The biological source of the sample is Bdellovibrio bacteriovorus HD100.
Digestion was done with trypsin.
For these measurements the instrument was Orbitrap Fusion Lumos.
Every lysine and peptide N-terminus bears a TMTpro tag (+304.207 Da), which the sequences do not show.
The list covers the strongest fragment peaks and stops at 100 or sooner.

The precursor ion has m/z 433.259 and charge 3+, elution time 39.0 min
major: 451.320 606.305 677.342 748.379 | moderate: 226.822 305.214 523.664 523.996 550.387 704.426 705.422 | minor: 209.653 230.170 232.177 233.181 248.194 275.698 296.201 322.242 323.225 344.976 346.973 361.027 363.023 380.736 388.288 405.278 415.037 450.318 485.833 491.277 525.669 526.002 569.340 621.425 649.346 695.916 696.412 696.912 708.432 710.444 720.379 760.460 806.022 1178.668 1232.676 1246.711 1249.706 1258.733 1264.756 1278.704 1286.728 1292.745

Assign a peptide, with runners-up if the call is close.
EGDAAVK - 0.95

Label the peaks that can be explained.
y2 2+ (275.698); cleaved tag (305.214); y1 (451.320); b2 (491.277); y2 (550.387); b3 (606.305); y3 (621.425); a4 (649.346); b4 (677.342); a5 (720.379); b5 (748.379)